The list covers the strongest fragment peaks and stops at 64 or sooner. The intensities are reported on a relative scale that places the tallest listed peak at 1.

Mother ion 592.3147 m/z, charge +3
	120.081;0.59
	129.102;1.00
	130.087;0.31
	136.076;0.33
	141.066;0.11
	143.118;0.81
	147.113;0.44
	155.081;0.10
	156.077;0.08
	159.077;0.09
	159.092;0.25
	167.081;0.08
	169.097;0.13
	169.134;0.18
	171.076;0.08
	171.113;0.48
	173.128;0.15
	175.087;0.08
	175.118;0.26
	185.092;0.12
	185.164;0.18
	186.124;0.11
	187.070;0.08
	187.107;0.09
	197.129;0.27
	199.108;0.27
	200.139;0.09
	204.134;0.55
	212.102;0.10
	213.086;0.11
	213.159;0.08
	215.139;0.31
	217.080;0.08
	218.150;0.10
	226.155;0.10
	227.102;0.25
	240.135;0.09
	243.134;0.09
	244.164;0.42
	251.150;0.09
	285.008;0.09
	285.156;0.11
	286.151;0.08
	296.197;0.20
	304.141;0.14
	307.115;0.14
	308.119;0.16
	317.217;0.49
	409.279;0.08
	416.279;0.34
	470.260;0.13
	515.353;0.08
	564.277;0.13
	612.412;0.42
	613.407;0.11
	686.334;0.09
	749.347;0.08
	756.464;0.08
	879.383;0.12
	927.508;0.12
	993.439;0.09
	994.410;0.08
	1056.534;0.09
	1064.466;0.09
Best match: VANPSHLEAEDPVVLGK (99%)
Modifications: none; Mass error: -2.2 ppm; Bonds covered: 9 of 16; Observed mass: 1773.922 Da; Specificity: one end was not made by the enzyme; Order not shown by the fragments: V1-A2, P4-E8, A9-D11
Annotated peaks:
129.10 → y1-H2O
130.09 → y1-NH3
143.12 → a2
147.11 → y1
171.11 → b2
186.12 → y2-H2O
187.11 → y2-NH3
204.13 → y2
285.16 → b3
296.20 → PVV internal
317.22 → y3
409.28 → PVVL internal
416.28 → y4
515.35 → y5
564.28 → PSHLE internal
612.41 → y6
927.51 → y9

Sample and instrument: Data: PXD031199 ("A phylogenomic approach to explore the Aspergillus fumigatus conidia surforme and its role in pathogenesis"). Sample conditions: material: conidial surface peptides (trypsin shaving); medium: potato dextrose agar. Digestion enzyme: trypsin. These spectra were measured on Q Exactive HF.